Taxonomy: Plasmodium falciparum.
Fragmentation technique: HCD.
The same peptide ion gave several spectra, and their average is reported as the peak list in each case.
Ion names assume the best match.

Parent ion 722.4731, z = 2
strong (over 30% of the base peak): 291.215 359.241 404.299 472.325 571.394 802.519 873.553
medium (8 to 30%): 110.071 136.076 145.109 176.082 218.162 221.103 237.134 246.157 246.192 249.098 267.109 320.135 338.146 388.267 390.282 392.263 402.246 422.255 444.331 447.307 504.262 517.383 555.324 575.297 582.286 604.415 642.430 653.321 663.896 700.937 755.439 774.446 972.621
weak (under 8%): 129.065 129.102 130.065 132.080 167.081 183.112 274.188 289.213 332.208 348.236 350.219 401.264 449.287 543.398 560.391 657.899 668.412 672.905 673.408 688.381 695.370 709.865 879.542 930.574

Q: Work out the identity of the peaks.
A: y1 = 291.215, y2 = 404.299, y3 = 517.383, y4 = 604.415, y6 = 802.519, y7 = 873.553, y8 = 972.621, b1 = 246.157, b2 = 359.241, b3 = 472.325, b4 = 571.394, b5 = 642.430, y1-NH3 = 274.188, a1 = 218.162, a3 = 444.331, a4 = 543.398, whole tag = 145.109

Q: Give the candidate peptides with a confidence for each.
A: [+144.1021]-TIIVAPTSLLK[+144.1021]
Reliability: near certain

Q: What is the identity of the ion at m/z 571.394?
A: The identity of the m/z 571.394 peak is b4: the first 4 residues (TIIV), charge 1+.

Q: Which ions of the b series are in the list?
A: b1, b2, b3, b4 and b5.

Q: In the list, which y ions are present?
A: y1, y2, y3, y4, y6, y7 and y8.